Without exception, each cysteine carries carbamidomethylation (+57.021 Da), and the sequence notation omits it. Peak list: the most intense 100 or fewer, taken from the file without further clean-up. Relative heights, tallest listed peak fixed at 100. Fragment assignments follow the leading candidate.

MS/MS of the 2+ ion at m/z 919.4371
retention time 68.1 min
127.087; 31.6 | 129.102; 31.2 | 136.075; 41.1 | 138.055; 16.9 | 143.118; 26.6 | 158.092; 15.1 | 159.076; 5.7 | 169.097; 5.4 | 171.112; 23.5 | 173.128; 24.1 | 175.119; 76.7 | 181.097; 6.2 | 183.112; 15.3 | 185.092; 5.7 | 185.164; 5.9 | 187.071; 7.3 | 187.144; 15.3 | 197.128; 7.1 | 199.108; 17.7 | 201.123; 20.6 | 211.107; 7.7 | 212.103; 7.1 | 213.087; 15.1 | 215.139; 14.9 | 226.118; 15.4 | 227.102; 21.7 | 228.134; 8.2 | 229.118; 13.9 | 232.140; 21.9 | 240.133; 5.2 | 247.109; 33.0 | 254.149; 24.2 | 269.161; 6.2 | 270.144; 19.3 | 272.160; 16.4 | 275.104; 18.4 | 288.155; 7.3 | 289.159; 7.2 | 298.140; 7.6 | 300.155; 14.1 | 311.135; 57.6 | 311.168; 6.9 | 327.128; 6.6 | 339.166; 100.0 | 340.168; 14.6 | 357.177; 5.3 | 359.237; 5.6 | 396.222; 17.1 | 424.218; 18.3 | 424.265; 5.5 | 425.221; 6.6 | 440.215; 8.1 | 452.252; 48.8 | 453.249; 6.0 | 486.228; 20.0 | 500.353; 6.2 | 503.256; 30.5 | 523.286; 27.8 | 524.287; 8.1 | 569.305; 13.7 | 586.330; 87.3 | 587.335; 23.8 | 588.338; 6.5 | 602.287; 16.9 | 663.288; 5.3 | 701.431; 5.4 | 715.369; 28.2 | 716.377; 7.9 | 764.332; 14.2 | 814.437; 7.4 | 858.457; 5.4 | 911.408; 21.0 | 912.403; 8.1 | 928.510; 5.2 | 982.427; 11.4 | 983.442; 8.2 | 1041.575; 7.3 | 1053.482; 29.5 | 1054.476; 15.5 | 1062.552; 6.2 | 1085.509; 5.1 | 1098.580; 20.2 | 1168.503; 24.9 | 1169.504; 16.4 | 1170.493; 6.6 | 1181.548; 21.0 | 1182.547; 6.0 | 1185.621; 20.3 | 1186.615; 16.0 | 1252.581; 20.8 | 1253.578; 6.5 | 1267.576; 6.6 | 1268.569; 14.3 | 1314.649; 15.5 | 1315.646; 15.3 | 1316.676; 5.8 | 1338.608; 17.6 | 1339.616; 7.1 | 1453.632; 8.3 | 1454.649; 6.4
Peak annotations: a2 143.12; y1-17 158.09; b2 171.11; y1 175.12; b3-18 254.15; b3 272.16; internal LDA 300.16; internal AVDA 357.18; y5-17 486.23; y5 503.26; y6 663.29; y7 764.33; y8 911.41; y9 982.43; y10 1053.48; y11 1168.50; y11+i 1169.50; y12 1267.58; y13 1338.61; y13+i 1339.62; y14 1453.63
Call: GITLDAVDAAFTCPGSSR
Conf.: 99%
Next best: nothing close
Formula: C77H124N22O28S
Calculated mass: 1836.8676 Da
Precursor error: -4.3 ppm
Explained intensity: 25%
Protein: Hemopexin (HPX, A0A6I9I7Y0)
Protein positions: 343-360
Observed mass: 1836.860 Da

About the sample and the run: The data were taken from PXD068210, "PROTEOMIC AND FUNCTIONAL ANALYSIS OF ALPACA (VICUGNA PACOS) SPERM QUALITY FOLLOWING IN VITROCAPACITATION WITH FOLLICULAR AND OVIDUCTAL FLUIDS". Species sampled: Vicugna pacos. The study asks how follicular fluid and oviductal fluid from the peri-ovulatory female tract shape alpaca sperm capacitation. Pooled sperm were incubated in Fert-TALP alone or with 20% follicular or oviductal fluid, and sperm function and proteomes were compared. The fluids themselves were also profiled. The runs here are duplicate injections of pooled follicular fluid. Sample conditions: material: follicular fluid; time: preovulatory (7-9 mm follicles). Proteins were subjected to digestion with trypsin. Spectra were acquired by HCD fragmentation; the instrument was Q Exactive.